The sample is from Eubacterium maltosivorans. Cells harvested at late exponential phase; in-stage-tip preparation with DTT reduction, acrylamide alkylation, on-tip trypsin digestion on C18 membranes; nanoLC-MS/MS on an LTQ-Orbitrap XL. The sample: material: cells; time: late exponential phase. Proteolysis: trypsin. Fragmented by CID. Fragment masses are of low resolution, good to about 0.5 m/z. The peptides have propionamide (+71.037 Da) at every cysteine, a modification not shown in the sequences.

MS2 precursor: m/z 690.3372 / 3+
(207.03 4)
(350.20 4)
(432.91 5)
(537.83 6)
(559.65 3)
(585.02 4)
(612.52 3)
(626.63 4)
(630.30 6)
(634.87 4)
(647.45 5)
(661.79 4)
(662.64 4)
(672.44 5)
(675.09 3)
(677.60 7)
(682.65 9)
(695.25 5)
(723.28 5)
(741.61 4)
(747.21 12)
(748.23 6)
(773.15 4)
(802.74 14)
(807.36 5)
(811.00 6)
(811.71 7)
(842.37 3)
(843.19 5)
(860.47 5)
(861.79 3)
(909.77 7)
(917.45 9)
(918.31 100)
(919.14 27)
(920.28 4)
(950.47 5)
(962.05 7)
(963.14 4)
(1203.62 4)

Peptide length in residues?
It has 17 residues.

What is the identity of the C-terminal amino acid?
It is lysine (K).

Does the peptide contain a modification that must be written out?
Modifications to report: none.

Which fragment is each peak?
682.65 y11++; 747.21 y12++; 811.00 y13++; 860.47 y14++; 918.31 y15++; 350.20 b3; 962.05 b16++; 802.74 y13-NH3++; 207.03 a2; 807.36 a7

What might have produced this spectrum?
* SFDVQEEEKGFFGFFKK	99%

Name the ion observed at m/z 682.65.
The peak at m/z 682.65 is assigned to y11++, which represents the last 11 residues (EEKGFFGFFKK), charge 2+.

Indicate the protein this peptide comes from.
Toxic anion resistance protein (CPZ25_000255, A0A4P9C3D2), residues 112 to 128.

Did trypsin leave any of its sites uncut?
Yes; the enzyme missed 2, after K9 and K16.

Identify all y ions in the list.
y11, y12, y13, y14 and y15.